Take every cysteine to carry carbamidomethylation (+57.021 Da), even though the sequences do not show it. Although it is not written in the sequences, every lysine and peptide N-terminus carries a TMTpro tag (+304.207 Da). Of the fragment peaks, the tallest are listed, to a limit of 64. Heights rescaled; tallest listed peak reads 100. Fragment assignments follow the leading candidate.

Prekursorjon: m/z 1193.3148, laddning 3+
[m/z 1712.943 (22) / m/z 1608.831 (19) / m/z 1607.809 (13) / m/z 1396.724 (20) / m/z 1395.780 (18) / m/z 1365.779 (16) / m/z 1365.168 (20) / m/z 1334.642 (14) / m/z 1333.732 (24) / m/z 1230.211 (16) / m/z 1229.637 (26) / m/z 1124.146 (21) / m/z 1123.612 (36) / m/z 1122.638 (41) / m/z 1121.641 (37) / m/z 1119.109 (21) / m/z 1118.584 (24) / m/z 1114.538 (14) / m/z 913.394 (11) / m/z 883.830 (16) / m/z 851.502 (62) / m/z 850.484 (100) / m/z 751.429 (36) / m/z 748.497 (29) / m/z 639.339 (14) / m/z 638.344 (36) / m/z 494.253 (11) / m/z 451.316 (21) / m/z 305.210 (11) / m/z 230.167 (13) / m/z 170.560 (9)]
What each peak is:
- whole tag, 305.21
- y1, 451.32
- b3, 638.34
- y4, 748.50
- b4, 751.43
- b5, 850.48
- y7, 1121.64
- y7 isotope, 1122.64
- y9, 1333.73
Peptide call: AFDLVPPEAVPEQKDPDPEFPTVK [0.90]
Mods: only the fixed ones
Formula: C147[13C]21H260N30[15N]6O48
Error: -8.7 ppm
Intensity explained: 44%
Bonds covered: 7 of 23
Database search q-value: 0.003
Source protein: Phosphopentomutase (PGM2, Q96G03)
Precursor neutral mass: 3576.923 Da
Residues whose order the peaks leave open: A1-D3, P6-D15, P16-D17, P18-F20, P21-V23

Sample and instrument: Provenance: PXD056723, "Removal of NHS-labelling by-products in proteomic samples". Species in the dataset: Homo sapiens and Bos taurus. Proteins were subjected to digestion with trypsin. Run on Orbitrap Ascend, fragmented with HCD.